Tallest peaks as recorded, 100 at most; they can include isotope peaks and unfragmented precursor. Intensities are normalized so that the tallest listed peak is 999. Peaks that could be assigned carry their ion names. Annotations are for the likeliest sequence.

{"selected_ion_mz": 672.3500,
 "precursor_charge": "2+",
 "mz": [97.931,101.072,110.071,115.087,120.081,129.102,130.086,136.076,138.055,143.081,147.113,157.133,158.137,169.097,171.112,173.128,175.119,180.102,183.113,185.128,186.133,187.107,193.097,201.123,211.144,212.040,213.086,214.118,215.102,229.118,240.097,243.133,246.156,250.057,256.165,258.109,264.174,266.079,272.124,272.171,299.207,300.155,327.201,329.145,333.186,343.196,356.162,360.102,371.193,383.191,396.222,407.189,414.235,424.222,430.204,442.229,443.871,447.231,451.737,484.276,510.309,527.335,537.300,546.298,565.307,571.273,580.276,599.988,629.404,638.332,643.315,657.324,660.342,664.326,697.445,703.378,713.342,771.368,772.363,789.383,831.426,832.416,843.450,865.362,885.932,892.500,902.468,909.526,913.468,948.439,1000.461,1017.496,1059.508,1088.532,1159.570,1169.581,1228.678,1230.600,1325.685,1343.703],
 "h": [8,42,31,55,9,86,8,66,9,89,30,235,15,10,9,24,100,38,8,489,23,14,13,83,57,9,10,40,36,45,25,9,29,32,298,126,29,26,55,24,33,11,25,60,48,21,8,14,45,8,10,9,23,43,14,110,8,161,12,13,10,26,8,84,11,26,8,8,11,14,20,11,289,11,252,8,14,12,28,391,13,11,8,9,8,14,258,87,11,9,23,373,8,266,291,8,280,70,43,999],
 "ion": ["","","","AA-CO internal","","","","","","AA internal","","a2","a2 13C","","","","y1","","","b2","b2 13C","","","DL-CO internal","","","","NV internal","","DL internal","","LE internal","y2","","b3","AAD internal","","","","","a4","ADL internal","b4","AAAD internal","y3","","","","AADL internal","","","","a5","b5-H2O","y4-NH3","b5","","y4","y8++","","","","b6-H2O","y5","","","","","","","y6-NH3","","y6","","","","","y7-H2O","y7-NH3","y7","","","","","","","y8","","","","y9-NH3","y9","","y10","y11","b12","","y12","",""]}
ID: IAAADLENVNSAR
Probability correct: 99%
Elemental formula: C55H94N18O21
Theoretical neutral mass: 1342.6841 Da
Precursor mass error: +1.0 ppm
Share of listed intensity explained: 62%
Bonds covered: 12 of 12
From protein: ubiquitinyl hydrolase 1 (NEMVEDRAFT_v1g90769, A7RRA0)
Protein's organism: Nematostella vectensis

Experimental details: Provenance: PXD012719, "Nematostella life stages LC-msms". The sample originates from Nematostella vectensis. Proteins were digested with trypsin. Data were collected on Q Exactive. Charge deconvolution was applied to those fragments whose charge was readable.